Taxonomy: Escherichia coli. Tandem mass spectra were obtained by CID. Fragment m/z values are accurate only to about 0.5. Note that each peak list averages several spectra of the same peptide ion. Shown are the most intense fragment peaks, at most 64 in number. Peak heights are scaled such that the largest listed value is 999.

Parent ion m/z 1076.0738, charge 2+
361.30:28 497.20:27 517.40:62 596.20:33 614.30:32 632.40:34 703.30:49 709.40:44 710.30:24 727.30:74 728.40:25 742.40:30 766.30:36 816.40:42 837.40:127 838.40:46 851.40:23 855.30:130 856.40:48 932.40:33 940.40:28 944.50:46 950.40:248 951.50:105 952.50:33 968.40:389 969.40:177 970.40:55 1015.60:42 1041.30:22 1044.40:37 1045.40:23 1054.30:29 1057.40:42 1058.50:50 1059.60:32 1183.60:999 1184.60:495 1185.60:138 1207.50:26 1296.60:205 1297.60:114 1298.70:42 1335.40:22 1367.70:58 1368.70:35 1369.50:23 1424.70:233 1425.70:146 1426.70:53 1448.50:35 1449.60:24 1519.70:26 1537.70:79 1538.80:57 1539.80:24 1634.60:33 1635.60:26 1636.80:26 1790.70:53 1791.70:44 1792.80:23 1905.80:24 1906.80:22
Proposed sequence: TGGLADVIGALPAAQIADGVDAR - 0.99
Mods: none
Monoisotopic mass: 2150.1331 Da
Matched intensity: 80%
Assigned peaks: 361.30: y(3), 517.40: y(5), 632.40: y(6), 703.30: y(7), 816.40: y(8), 944.50: y(9), 1015.60: y(10), 1183.60: y(12), 1296.60: y(13), 1367.70: y(14), 1424.70: y(15), 1537.70: y(16), 727.30: b(8), 855.30: b(10), 1207.50: b(14), 1634.60: b(18), 1790.70: b(20), 1905.80: b(21), 497.20: b(6)-H2O, 596.20: b(7)-H2O, 709.40: b(8)-H2O, 766.30: b(9)-H2O, 837.40: b(10)-H2O, 950.40: b(11)-H2O, 940.40: a(11), 968.40: b(11) or y(20)++, 710.30: b(8)-H2O isotope, 728.40: b(8) isotope, 838.40: b(10)-H2O isotope, 856.40: b(10) isotope, 951.50: b(11)-H2O isotope, 1184.60: y(12) isotope, 1297.60: y(13) isotope, 1368.70: y(14) isotope, 1425.70: y(15) isotope, 1538.80: y(16) isotope, 1635.60: b(18) isotope, 1791.70: b(20) isotope, 1906.80: b(21) isotope